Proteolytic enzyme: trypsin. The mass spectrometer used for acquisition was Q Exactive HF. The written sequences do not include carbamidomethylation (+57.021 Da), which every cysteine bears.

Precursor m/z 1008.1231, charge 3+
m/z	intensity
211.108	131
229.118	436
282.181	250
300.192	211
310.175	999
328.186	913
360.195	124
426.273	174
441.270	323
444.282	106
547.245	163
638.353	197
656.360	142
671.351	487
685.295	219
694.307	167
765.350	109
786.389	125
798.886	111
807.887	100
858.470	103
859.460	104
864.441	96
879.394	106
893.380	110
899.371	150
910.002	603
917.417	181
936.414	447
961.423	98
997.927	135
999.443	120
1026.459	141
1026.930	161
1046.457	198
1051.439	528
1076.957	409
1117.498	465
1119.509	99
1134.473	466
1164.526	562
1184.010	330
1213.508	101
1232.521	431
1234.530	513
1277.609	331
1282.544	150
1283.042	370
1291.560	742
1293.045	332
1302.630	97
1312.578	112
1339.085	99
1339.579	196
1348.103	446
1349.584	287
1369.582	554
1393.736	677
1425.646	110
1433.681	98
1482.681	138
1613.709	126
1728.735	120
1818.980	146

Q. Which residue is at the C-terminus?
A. The residue is arginine (R).

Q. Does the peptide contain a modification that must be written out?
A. Yes, the peptide bears acetylation on the N-terminus.

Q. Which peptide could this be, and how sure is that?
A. (+42.01)-VSVLNTVDTGHEDMIHDAEMDYYGLR
Estimated probability: 99%

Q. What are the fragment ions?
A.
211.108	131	b2-H2O
229.118	436	b2
282.181	250	?
300.192	211	a3
310.175	999	b3-H2O
328.186	913	b3
360.195	124	?
426.273	174	?
441.270	323	b4
444.282	106	?
547.245	163	?
638.353	197	b6-H2O
656.360	142	b6
671.351	487	y5
685.295	219	y11 2+
694.307	167	?
765.350	109	?
786.389	125	?
798.886	111	?
807.887	100	?
858.470	103	?
859.460	104	?
864.441	96	?
879.394	106	?
893.380	110	?
899.371	150	?
910.002	603	?
917.417	181	y7
936.414	447	?
961.423	98	?
997.927	135	y16 2+
999.443	120	?
1026.459	141	?
1026.930	161	?
1046.457	198	y8
1051.439	528	?
1076.957	409	y18 2+
1117.498	465	y9
1119.509	99	?
1134.473	466	y19 2+
1164.526	562	?
1184.010	330	y20 2+
1213.508	101	?
1232.521	431	y10
1234.530	513	y21 2+
1277.609	331	b12-NH3
1282.544	150	y22-H2O 2+
1283.042	370	y22-NH3 2+
1291.560	742	y22 2+
1293.045	332	?
1302.630	97	?
1312.578	112	?
1339.085	99	y23-H2O 2+
1339.579	196	b23 2+
1348.103	446	y23 2+
1349.584	287	?
1369.582	554	y11
1393.736	677	?
1425.646	110	?
1433.681	98	?
1482.681	138	y12
1613.709	126	y13
1728.735	120	y14
1818.980	146	?

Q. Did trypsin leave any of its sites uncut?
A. Missed cleavages: none.

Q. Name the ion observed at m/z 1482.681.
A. The m/z 1482.681 peak is y12, meaning the last 12 residues (IHDAEMDYYGLR), charge 1+.

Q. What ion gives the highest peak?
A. The peak at m/z 310.175 is the ion b3-H2O, which here means the first 3 residues (VSV), charge 1+ after loss of water.